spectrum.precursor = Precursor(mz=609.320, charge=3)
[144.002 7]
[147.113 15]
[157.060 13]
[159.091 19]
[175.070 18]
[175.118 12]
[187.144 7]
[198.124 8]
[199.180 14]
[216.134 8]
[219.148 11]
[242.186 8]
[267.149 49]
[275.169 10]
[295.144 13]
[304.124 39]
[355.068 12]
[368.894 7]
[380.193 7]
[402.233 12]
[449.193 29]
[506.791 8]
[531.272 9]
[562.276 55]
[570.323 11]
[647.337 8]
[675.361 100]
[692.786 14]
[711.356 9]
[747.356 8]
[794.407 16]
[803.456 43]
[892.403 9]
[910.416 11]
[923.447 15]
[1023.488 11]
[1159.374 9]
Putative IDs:
1. DSSKIDTYLKLLNC[Carbamidomethyl]R [99%]
Modified residues: carbamidomethylation on C14 | Bonds covered: 8 of 14 | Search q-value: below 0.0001 | Order not shown by the fragments: D1-I5, D6-T7, N13-C14
Peak identities: 175.118 (y1) | 449.193 (y3) | 562.276 (y4) | 675.361 (y5) | 803.456 (y6) | 402.233 (y6++) | 531.272 (b5) | 747.356 (b7) | 910.416 (b8) | 1023.488 (b9) | 892.403 (b8-H2O) | 175.070 (a2) | 198.124 (internal-SK-H2O) | 216.134 (internal-SK) | 242.186 (internal-KI)

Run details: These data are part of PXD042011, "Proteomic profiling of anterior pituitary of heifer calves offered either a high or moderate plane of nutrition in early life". The origin of the sample is Bos taurus. Frozen pituitary tissue was bead-homogenised and the protein extracted, then digested with the PreOmics iST kit. Label-free LC-MS/MS used an M-Class UPLC coupled to a Q Exactive HF-X in random order. Proteins were quantified with MaxQuant. Recorded for this sample: material: anterior pituitary; time: 21 weeks of age. Digestion was done with trypsin. Which fragmentation method? HCD.